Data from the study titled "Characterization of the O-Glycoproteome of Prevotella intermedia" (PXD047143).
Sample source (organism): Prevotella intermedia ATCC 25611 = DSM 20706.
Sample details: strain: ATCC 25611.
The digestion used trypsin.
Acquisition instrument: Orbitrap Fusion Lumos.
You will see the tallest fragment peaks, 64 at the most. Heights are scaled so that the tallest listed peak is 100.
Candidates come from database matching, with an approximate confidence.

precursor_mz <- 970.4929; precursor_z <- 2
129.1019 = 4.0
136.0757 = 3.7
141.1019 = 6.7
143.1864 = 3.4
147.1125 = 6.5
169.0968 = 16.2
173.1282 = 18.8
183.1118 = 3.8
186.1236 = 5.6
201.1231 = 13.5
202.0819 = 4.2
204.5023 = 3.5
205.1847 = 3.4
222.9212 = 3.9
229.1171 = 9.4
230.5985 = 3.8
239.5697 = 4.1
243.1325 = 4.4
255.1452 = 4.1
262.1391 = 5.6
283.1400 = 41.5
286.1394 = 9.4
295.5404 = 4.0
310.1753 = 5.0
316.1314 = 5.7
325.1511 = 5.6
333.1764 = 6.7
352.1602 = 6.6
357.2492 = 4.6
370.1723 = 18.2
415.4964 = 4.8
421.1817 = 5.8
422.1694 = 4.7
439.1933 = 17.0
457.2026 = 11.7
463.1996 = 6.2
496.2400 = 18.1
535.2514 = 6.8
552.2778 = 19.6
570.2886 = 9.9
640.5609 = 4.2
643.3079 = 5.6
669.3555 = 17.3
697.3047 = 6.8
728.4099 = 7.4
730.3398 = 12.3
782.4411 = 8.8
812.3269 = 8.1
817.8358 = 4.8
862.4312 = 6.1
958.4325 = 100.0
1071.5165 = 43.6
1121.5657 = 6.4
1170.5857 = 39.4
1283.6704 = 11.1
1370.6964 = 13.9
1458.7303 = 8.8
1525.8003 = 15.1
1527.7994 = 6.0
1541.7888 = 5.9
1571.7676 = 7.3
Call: TVPANSSIVLPMSFYADK (confident, 99%)
Modifications: none
Elemental formula: C88H138N20O27S
Calculated mass: 1938.9761 Da
Backbone bonds with an ion: 13 of 17
Observed mass: 1938.971 Da
Termini: one end was not made by the enzyme
Order taken from the database: T1-V2, P3-A4, N5-S6, P11-M12
Fragment assignments: 129.1019 -> y1-H2O | 136.0757 -> immonium Y | 141.1019 -> int(PA-CO) | 147.1125 -> y1 | 169.0968 -> int(PA) | 173.1282 -> a2 | 183.1118 -> b2-H2O | 201.1231 -> b2 | 202.0819 -> int(NS) | 262.1391 -> y2 | 283.1400 -> int(PAN) | 316.1314 -> int(PMS) | 333.1764 -> y3 | 370.1723 -> int(PANS) | 457.2026 -> int(PANSS) | 463.1996 -> int(PMSF) | 496.2400 -> y4 | 552.2778 -> b6-H2O | 570.2886 -> b6 | 643.3079 -> y5 | 697.3047 -> int(PMSFYA) | 730.3398 -> y6 | 958.4325 -> y8 | 1071.5165 -> y9 | 1170.5857 -> y10 | 1283.6704 -> y11 | 1370.6964 -> y12 | 1571.7676 -> y14